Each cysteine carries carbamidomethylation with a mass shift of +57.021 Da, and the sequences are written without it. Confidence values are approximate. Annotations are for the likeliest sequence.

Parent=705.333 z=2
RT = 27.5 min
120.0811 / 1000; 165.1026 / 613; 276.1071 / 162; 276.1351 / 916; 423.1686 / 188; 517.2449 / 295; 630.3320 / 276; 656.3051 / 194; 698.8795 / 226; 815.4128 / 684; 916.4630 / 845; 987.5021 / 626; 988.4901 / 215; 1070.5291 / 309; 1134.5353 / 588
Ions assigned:
* 517.2449 = y4
* 630.3320 = y5
* 815.4128 = y7
* 916.4630 = y8
* 987.5021 = y9
* 1134.5353 = y10
* 276.1351 = b2
* 423.1686 = b3
* 1070.5291 = y10-CH4SO
* 276.1071 = int QM(ox)
* 120.0811 = immonium F
* 988.4901 = y9 iso1
Sequences that fit:
#1 FQM(ox)ATGQLNNNR, almost certain, 99%
Modifications: oxidation on M3
Elemental formula: C57H92N20O20S
Cleavages seen: 6 of 11
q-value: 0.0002
Species: Mycobacterium tuberculosis
Measured neutral mass: 1408.651 Da
Order taken from the database: F1-Q2, G6-Q7, N9-R12

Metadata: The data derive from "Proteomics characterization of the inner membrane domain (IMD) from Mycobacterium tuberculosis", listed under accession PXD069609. Material from Mycobacterium tuberculosis TBR27 was analysed. Sample details: material: inner membrane domain fraction; medium: Middlebrook 7H9 with OADC. Peptides were produced with trypsin as the protease. The instrument was Q Exactive.